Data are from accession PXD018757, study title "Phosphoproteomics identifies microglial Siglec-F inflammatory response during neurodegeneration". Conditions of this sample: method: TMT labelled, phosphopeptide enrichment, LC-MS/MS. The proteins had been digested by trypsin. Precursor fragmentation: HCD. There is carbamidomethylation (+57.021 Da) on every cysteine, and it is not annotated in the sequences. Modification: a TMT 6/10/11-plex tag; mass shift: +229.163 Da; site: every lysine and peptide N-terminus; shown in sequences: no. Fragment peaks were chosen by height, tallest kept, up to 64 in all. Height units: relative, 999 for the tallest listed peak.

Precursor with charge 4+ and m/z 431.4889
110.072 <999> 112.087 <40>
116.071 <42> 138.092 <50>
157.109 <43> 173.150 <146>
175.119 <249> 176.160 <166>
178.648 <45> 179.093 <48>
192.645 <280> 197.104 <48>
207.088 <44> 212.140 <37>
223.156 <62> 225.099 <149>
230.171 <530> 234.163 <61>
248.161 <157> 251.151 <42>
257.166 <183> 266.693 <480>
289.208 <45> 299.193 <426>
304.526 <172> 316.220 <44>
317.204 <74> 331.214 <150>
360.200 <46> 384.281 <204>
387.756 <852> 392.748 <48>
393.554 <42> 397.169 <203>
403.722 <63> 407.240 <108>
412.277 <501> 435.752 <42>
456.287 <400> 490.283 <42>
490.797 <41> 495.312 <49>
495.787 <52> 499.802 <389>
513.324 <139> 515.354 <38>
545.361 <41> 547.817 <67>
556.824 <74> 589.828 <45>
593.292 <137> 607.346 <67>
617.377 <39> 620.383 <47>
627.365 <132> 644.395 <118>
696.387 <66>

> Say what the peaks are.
{"110.07": "immonium H", "387.76": "y4++", "230.17": "intact tag", "412.28": "b2-H3PO4", "266.69": "y2++", "456.29": "y5++", "499.80": "y6++", "175.12": "y1", "397.17": "b1", "304.53": "y5+++", "331.21": "y3++", "225.10": "SH internal", "513.32": "b3-H3PO4", "593.29": "b3-H2O", "627.37": "b4-H3PO4", "644.40": "y3-NH3", "556.82": "y7++", "607.35": "y8++", "547.82": "y7-H2O++", "223.16": "HL-CO internal", "197.10": "SH-CO internal", "207.09": "SH-H2O internal", "157.11": "y1-H2O", "251.15": "HL internal", "490.80": "y6-H2O++", "112.09": "immonium R-NH3", "515.35": "y2-NH3"}

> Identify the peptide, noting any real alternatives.
S[Phospho]LTNSHLEKR
Posterior probability: 99%